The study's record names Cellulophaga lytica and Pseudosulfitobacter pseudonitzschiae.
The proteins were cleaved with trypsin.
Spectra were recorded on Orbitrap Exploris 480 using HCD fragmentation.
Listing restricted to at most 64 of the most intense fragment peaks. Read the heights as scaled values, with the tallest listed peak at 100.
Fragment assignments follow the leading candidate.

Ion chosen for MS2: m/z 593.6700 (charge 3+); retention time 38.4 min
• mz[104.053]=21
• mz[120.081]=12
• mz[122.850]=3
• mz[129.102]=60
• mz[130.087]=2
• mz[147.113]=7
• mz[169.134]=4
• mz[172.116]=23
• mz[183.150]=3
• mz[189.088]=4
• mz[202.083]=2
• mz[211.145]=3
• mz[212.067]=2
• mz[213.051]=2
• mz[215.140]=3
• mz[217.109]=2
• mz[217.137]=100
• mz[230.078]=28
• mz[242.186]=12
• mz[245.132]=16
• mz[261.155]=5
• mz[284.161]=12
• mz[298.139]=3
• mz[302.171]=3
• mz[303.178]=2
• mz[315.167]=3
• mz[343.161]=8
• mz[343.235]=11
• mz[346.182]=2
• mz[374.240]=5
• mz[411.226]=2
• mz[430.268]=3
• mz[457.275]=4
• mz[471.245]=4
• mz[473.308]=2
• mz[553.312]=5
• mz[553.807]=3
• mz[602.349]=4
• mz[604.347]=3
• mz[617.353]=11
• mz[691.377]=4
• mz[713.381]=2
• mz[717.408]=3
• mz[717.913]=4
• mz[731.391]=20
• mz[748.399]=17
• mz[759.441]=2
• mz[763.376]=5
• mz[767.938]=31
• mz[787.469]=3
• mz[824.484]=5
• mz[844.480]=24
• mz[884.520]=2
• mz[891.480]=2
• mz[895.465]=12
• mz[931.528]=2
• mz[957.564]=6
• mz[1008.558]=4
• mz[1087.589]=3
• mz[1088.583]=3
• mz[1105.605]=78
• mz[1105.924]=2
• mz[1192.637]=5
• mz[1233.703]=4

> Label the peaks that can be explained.
104.053 -> immonium M; 120.081 -> immonium F; 129.102 -> y1-H2O+; 130.087 -> y1-NH3+; 147.113 -> y1+; 183.150 -> internal PL-CO; 189.088 -> internal TS; 211.145 -> internal PL; 215.140 -> internal IT; 217.137 -> a2+; 242.186 -> internal LK; 245.132 -> b2+; 284.161 -> internal ITS-H2O; 302.171 -> internal ITS; 343.235 -> y3+; 346.182 -> b3+; 430.268 -> internal TSLK; 457.275 -> y4+; 553.312 -> y10++; 604.347 -> y5+; 617.353 -> y11++; 691.377 -> y6+; 717.408 -> y13++; 717.913 -> y13++ iso1; 748.399 -> y7+; 767.938 -> y14++; 824.484 -> y15++; 884.520 -> b8+; 895.465 -> y8+; 1008.558 -> y9+; 1087.589 -> y10-H2O+; 1088.583 -> y10-NH3+; 1105.605 -> y10+; 1233.703 -> y11+

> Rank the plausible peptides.
MITSLKPLFGSFNPVK
Probability correct: 99%